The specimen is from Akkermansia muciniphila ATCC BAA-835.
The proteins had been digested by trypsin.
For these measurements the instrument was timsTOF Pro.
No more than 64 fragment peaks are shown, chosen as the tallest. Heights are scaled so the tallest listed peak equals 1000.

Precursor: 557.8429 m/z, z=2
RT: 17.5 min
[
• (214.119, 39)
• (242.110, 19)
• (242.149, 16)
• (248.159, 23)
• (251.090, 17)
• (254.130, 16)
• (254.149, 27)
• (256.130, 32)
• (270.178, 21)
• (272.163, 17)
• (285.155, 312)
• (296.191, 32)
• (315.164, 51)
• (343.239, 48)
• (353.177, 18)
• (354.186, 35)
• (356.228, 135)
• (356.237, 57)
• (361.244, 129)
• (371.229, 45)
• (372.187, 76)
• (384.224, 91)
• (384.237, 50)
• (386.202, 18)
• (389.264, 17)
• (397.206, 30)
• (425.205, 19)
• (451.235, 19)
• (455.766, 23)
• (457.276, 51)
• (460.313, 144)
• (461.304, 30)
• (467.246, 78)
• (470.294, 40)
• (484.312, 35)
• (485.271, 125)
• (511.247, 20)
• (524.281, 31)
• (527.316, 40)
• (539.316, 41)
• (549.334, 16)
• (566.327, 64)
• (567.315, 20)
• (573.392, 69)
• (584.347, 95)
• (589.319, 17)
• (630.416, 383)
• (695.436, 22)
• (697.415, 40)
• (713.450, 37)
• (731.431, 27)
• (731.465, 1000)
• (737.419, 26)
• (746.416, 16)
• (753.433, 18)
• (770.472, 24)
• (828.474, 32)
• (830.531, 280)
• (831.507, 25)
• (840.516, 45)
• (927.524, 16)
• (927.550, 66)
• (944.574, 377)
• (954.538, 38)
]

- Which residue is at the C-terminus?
  Lysine, written K.

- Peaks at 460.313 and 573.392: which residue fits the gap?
  Delta = 113.079; match: leucine or isoleucine (L/I) (residue mass 113.084).

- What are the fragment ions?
  y2: 248.159
y3: 361.244
y4: 460.313
y5: 573.392
y6: 630.416
y7: 731.465
y8: 830.531
y9: 944.574
b3: 285.155
b4: 384.224
b5: 485.271
y7-H2O: 713.450
y9-NH3: 927.550
b6-H2O: 524.281
b8-NH3: 737.419
a4: 356.228
a5: 457.276
prec-NH3²⁺: 549.334
int VN: 214.119
int GIV: 270.178
int NVT: 315.164
int VTGI: 371.229
int NVTG: 372.187

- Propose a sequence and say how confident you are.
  {"AVNVTGIVLTK": "99%"}

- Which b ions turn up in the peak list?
  b3, b4 and b5.

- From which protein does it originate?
  Signal recognition particle protein (ffh, B2UPS9), residues 237 to 247.

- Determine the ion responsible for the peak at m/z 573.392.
  The peak at m/z 573.392 is assigned to y5, which represents the last 5 residues (IVLTK), charge 1+.

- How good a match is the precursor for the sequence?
  Theory gives m/z 557.8452; the error is then -4.0 ppm.